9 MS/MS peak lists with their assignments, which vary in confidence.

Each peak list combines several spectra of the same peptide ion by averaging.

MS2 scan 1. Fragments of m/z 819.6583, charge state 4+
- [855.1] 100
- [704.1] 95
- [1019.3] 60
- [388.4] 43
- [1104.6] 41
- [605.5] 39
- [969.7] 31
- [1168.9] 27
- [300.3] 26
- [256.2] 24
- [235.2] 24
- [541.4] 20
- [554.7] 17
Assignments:
388.4 → y3
554.7 → y10++
605.5 → y11++
855.1 → y16++
1019.3 → y20++
300.3 → b3
1168.9 → b24++
Match: IADYFDVVAGTSTGGLLAAMLTAPGQDHDGRR (confidence 0.60)

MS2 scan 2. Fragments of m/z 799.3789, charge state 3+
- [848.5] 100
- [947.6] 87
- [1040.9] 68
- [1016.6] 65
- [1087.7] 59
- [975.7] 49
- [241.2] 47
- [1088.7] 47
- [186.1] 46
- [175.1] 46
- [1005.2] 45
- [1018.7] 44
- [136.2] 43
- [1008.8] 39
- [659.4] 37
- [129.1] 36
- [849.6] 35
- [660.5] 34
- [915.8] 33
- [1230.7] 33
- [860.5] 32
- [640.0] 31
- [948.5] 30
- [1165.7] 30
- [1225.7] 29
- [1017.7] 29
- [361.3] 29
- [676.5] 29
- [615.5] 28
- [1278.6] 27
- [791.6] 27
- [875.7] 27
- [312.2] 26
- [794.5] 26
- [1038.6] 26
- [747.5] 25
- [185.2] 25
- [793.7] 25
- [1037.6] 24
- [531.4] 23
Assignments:
175.1 → y1
361.3 → y3
676.5 → y6
747.5 → y7
860.5 → y8
975.7 → y9
1088.7 → y10
1225.7 → y11
875.7 → y15++
947.6 → y17++
1005.2 → y18++
1040.9 → y19++
129.1 → b2
186.1 → b3
1018.7 → b20++
136.2 → Y immonium
Match: GAGMADGSYTIM[+15.9949]HLDLASLDSVR (confidence 0.99)
Monoisotopic mass: 2395.1148 Da

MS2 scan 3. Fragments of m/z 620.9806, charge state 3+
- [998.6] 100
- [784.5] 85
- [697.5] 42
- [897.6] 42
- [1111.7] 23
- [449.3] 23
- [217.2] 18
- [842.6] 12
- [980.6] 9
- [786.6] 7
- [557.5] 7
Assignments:
697.5 → y7
784.5 → y8
897.6 → y9
449.3 → y9++
998.6 → y10
1111.7 → y11
980.6 → y10-H2O
Match: GLDAFDMITLSGAHSIGR (confidence 0.90)
Monoisotopic mass: 1859.9200 Da

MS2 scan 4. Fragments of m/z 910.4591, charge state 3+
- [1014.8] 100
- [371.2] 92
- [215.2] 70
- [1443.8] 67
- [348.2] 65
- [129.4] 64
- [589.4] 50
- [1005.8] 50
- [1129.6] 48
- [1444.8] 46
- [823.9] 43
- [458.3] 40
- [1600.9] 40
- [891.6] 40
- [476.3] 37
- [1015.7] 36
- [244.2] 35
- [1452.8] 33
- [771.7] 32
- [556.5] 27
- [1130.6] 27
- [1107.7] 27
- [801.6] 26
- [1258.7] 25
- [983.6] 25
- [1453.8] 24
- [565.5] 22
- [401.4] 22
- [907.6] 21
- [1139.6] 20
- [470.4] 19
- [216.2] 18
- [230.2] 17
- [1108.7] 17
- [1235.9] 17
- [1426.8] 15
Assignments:
348.2 → y3
891.6 → y8
1129.6 → y10
565.5 → y10++
1258.7 → y11
458.3 → y12+++
1443.8 → y13
771.7 → y14++
1014.8 → y19++
371.2 → b3
589.4 → b5
1600.9 → b15
1426.8 → y13-NH3
215.2 → a2
1444.8 → y13 iso1
Match: IEQFAIESLVGVANEHTVDTDINSK (confidence 0.90)
Monoisotopic mass: 2728.3556 Da

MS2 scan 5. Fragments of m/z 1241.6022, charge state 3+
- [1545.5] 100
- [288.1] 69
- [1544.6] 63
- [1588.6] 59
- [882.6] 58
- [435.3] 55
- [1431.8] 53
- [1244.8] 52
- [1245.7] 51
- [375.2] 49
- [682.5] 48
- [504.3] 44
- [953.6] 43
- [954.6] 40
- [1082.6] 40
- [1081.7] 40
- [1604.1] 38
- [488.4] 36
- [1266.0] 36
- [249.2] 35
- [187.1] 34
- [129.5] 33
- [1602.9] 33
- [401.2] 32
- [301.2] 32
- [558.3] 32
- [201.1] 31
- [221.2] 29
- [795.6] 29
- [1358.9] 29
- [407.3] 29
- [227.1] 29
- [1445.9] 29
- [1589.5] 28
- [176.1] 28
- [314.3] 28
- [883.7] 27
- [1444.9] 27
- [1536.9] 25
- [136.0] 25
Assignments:
288.1 → y2
375.2 → y3
488.4 → y4
682.5 → y6
795.6 → y7
882.6 → y8
953.6 → y9
1082.6 → y10
1245.7 → y11
1358.9 → y12
1445.9 → y13
1604.1 → y15
1266.0 → y24++
1431.8 → y27++
1544.6 → y29++
1588.6 → y30++
249.2 → b2
435.3 → b4
221.2 → a2
407.3 → a4
883.7 → y8 iso1
Match: FTGEISPESEDGSILVEDVDGTSLYQ[+0.9840]ASLGHLSIR (confidence 0.99)
Monoisotopic mass: 3721.7847 Da

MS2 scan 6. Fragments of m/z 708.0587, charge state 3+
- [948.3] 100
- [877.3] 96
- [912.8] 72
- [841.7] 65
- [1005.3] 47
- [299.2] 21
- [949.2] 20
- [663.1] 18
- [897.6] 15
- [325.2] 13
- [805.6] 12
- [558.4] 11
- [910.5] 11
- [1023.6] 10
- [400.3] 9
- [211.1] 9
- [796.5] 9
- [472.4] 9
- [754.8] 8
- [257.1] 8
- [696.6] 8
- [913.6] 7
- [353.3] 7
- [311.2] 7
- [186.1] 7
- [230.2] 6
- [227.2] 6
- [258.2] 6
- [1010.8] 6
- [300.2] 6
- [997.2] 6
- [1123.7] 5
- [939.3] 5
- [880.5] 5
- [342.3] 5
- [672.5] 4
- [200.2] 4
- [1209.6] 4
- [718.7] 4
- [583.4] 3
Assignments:
472.4 → y4
897.6 → y8
663.1 → y12++
841.7 → y15++
877.3 → y16++
912.8 → y17++
948.3 → y18++
1005.3 → y19++
299.2 → b3
583.4 → y5-H2O
880.5 → y8-NH3
1123.7 → y10-NH3
718.7 → y13-H2O++
211.1 → b2-NH3
353.3 → b4-NH3
200.2 → a2
342.3 → a4
Match: INAAAIDEALSRPAQEALLR (confidence 0.90)
Monoisotopic mass: 2121.1542 Da

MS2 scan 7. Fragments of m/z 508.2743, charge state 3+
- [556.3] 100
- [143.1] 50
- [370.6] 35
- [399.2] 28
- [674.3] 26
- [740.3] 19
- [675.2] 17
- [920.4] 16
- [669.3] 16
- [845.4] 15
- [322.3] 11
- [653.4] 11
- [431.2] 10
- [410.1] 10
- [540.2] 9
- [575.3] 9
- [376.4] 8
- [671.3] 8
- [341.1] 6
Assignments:
556.3 → y5
669.3 → y6
920.4 → y9
540.2 → y11++
399.2 → b9++
653.4 → y14-H2O++
575.3 → y12++ or a7
Match: KASSASAGHGLPGNLR (confidence 0.90)
Monoisotopic mass: 1521.8012 Da
From protein: Anthocyanidin 3-O-glucosyltransferase (BZ1, P16166)
Organism: Zea mays

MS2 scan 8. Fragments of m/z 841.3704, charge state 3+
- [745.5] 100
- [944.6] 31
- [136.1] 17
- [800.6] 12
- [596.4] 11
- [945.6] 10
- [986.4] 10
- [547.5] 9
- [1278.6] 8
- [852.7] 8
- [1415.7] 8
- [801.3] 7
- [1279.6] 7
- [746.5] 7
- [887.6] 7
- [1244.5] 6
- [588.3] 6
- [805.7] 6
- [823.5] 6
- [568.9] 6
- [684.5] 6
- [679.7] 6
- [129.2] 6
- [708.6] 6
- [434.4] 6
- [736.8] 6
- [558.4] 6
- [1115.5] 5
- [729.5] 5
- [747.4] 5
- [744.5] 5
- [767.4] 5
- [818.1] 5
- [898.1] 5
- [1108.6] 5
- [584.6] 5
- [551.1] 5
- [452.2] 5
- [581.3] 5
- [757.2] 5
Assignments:
452.2 → y4
596.4 → y6
800.6 → y8
944.6 → y10
1278.6 → y14
986.4 → b10
1115.5 → b11
558.4 → b11++
1244.5 → b12
1415.7 → b15
708.6 → b15++
434.4 → y4-H2O
729.5 → b7-H2O
136.1 → Y immonium
945.6 → y10 iso1
1279.6 → y14 iso1
Match: GYGSRPEPAAEEGGGYGSGFGSGYGR (confidence 0.90)
Monoisotopic mass: 2521.0894 Da

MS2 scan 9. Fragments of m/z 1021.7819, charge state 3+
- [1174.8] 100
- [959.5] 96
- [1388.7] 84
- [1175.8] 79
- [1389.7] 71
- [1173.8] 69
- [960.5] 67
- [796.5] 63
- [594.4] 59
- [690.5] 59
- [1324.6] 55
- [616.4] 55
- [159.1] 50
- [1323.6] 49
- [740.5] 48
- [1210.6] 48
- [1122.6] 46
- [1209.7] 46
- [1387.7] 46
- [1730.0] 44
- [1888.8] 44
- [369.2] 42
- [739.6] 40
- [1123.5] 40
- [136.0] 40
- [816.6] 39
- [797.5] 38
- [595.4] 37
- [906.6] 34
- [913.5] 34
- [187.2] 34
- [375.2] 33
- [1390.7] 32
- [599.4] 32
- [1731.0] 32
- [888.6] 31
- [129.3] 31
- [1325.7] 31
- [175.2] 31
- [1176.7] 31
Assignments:
175.2 → y1
594.4 → y5
796.5 → y7
959.5 → y8
1122.6 → y9
1209.7 → y10
1324.6 → y11
375.2 → b3
616.4 → b5
740.5 → b14++
599.4 → b5-NH3
136.0 → Y immonium
797.5 → y7 iso1
960.5 → y8 iso1
1123.5 → y9 iso1
1325.7 → y11 iso1
Match: KMDQLPSYTGGDQ[+0.9840]GFLN[+0.9840]SYYSDFANSR (confidence 0.45); alternatively KMDQLPSYTGGDQ[+0.9840]GFLNSYYSDFAN[+0.9840]SR (confidence 0.25); alternatively KMDQLPSYTGGDQGFLN[+0.9840]SYYSDFAN[+0.9840]SR (confidence 0.15)
Localization is not certain.

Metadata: The origin of the sample is Zea mays. Fragmentation: HCD. Fragments were measured at unit resolution, so match them within 0.5 m/z.